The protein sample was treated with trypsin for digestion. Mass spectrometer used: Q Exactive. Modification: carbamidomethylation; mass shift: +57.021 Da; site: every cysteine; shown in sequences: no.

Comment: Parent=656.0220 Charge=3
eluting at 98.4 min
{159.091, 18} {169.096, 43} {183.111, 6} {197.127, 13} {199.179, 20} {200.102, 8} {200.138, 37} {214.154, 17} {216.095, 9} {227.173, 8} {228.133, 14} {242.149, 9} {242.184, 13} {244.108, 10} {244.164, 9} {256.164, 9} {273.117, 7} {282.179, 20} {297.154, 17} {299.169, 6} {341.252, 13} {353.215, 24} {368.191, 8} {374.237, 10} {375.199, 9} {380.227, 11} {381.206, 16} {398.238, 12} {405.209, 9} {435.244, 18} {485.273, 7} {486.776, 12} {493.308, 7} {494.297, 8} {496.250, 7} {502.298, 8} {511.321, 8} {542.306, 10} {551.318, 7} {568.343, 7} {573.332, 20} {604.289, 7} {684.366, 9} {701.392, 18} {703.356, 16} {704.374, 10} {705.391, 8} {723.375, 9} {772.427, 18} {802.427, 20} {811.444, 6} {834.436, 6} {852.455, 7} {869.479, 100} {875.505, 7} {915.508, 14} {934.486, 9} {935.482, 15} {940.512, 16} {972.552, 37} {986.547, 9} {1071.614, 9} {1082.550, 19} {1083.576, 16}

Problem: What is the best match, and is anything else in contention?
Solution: QIGVIGWGSQAPAQAQNLK [99%]

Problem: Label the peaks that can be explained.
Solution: 869.479 [y8], 169.096 [internal-AP], 200.138 [internal-NL-CO], 573.332 [y5], 772.427 [y7], 159.091 [Imm-W], 701.392 [y6], 435.244 [y8++], 297.154 [internal-QAP], 214.154 [a2], 940.512 [y9], 228.133 [internal-NL], 242.184 [y2-H2O], 398.238 [b4], 380.227 [b4-H2O], 244.108 [internal-GW], 374.237 [y3], 684.366 [y6-NH3], 242.149 [b2], 216.095 [internal-SQ], 502.298 [y4], 494.297 [b5-NH3], 368.191 [internal-QAPA], 511.321 [b5], 200.102 [internal-QA], 551.318 [b6-NH3], 852.455 [y8-NH3], 568.343 [b6], 493.308 [b5-H2O], 485.273 [y4-NH3], 496.250 [internal-PAQAQ], 273.117 [internal-GSQ], 811.444 [b8], 299.169 [b3], 834.436 [y16++]

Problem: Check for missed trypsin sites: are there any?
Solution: None.

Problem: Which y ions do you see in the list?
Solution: y3, y4, y5, y6, y7, y8, y9 and y16.

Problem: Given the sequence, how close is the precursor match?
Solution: The theoretical value, m/z 656.0217, yields a relative error of +0.5 ppm.